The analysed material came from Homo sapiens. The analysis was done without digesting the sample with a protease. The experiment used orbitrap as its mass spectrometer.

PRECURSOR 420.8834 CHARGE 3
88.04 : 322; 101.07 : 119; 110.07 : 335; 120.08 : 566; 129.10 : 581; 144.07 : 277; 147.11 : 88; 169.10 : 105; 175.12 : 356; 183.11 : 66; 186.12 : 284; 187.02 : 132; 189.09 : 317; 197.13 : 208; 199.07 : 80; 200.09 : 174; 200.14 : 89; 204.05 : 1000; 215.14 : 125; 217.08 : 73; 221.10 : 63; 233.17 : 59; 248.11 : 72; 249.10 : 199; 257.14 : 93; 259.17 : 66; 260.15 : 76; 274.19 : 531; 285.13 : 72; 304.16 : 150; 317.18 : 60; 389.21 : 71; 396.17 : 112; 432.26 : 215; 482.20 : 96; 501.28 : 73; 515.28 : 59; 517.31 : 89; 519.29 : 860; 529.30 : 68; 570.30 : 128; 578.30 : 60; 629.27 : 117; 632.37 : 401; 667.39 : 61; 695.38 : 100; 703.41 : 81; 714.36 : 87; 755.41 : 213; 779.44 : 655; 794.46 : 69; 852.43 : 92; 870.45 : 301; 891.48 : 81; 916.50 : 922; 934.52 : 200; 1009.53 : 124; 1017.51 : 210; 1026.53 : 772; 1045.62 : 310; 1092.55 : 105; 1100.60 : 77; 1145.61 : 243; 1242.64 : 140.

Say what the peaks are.
a1 = 88.04; immonium Q = 101.07; immonium H = 110.07; immonium F = 120.08; y1 = 175.12; a2 = 189.09; b2-H2O = 199.07; b2 = 217.08; internal HF-CO = 257.14; y4²⁺ = 260.15; internal HF = 285.13; y2 = 304.16; y3 = 432.26; b4 = 482.20; y4-H2O = 501.28; y4 = 519.29; b5 = 629.27; y5 = 632.37; y6 = 779.44; y7 = 916.50; y9 = 1145.61

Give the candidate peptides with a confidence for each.
- DTQHFISKER [99%]